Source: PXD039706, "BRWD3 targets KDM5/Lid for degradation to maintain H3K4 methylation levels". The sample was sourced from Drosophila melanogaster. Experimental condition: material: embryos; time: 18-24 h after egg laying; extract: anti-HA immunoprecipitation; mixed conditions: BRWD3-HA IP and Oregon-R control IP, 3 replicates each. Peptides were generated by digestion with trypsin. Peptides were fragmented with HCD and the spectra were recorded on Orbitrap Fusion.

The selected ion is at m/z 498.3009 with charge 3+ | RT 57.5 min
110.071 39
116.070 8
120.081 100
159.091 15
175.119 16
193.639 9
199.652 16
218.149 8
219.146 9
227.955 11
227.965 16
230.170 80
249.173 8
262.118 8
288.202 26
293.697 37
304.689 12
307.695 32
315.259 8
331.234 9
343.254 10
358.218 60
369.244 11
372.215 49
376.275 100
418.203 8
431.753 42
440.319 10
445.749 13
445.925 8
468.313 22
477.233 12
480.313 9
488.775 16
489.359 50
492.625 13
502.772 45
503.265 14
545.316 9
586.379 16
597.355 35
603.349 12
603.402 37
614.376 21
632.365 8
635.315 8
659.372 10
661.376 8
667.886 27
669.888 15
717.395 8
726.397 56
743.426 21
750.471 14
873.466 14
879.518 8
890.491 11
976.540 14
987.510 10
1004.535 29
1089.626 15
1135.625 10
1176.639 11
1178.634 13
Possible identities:
1. [+229.1629]-RVEEFNLK[+229.1629], high
Intensity explained: 57%; Backbone bonds with an ion: 6 of 7; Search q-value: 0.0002; Observed mass: 1491.881 Da; Order not shown by the fragments: V2-E3
Ion assignments: 120.081 -> F immonium | 193.639 -> b1^2 | 230.170 -> tag ion | 262.118 -> int. FN | 307.695 -> b3^2 | 372.215 -> b4^2 | 376.275 -> y1 | 445.749 -> b5^2 | 468.313 -> b2-17 | 489.359 -> y2 | 492.625 -> p-17^3 | 502.772 -> b6^2 | 597.355 -> b3-17 | 603.402 -> y3 | 614.376 -> b3 | 726.397 -> b4-17 | 743.426 -> b4 | 750.471 -> y4 | 873.466 -> b5-17 | 879.518 -> y5 | 890.491 -> b5 | 976.540 -> a6 | 987.510 -> b6-17 | 1004.535 -> b6